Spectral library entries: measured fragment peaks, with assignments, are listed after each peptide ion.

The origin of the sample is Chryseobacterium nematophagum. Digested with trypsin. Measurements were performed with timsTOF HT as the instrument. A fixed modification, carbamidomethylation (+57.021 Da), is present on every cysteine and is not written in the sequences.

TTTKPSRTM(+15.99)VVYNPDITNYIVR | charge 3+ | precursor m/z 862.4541
230.1514 | 4 [TK internal]
550.3353 | 4 [y4]
664.3767 | 4 [y5]
677.3679 | 4
692.8751 | 4
693.3762 | 5
733.8859 | 3 [y12++]
759.4220 | 3
765.4210 | 15 [y6]
812.4150 | 4
840.0919 | 5
841.7847 | 19
842.4460 | 4
847.7789 | 5
854.4227 | 3 [b15++]
854.4325 | 9
854.9220 | 9
856.4473 | 39 [precursor-H2O+++]
857.4615 | 10
857.7767 | 16
878.5018 | 5
878.5145 | 10 [y7]
910.9648 | 4 [b16++]
993.5352 | 10 [y8]
1020.5159 | 3 [b9]
1077.5205 | 5
1090.5858 | 78 [y9]
1119.5758 | 7 [b10]
1119.6003 | 13
1119.6177 | 6
1141.6030 | 6 [y19++]
1190.6553 | 6 [a11]
1204.6313 | 28 [y10]
1218.6340 | 4
1218.6526 | 50 [b11]
1354.7131 | 6
1367.6741 | 4
1367.6975 | 11 [y11]
1367.7118 | 6
1368.7046 | 13 [y11 isotope]
1381.7183 | 52 [b12]
1381.7231 | 4
1431.7585 | 6 [b13-CH4SO]
1466.7633 | 12 [y12]
1495.7622 | 100 [b13]
1592.8086 | 7 [b14]
1699.5458 | 7
1726.8269 | 9
1820.9248 | 12 [b16]
2090.1011 | 5 [y18-CH4SO]
2154.1086 | 74 [y18]
2283.1995 | 9
2383.2451 | 42 [y20]
2412.2356 | 7
2521.3567 | 54
2542.3562 | 9
2568.3364 | 83
2572.3467 | 6
2582.1091 | 20
2582.1667 | 15
2585.0515 | 5
2587.4541 | 11
2589.2417 | 16
2590.3652 | 100
How sure: high